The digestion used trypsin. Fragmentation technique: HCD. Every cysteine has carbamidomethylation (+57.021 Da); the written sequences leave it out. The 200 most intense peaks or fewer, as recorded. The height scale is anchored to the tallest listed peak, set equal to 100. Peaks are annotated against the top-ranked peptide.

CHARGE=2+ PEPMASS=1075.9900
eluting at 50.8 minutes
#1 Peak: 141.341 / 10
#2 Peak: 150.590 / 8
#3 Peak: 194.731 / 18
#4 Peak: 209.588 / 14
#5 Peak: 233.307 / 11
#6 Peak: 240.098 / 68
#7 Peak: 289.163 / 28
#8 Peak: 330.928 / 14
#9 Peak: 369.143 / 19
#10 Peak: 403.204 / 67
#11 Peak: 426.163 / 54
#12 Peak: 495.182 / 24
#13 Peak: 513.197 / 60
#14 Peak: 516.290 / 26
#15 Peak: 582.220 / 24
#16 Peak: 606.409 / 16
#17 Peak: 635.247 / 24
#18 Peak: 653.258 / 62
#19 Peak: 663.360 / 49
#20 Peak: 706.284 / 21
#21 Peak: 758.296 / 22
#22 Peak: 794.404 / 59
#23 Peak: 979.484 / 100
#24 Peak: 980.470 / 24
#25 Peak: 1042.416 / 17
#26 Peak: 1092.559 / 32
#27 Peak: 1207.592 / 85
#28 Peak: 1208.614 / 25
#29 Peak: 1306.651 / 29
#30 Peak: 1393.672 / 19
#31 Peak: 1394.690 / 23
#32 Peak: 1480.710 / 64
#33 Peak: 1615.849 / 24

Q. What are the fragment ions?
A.
- 979.48: y8+
- 1207.59: y10+
- 240.10: b2+
- 403.20: y3+
- 1480.71: y13+
- 653.26: b7-H2O+
- 513.20: b5+
- 794.40: y6+
- 426.16: b4+
- 663.36: y5+
- 1092.56: y9+
- 1306.65: y11+
- 289.16: y2+
- 516.29: y4+
- 495.18: b5-H2O+
- 582.22: b6-H2O+
- 758.30: b8+
- 369.14: b3+
- 1393.67: y12+
- 1042.42: b11-NH3+

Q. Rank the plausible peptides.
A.
1. [-17.0265]-QQEGSSASSVDLGQMFINNR (almost certain, 99%)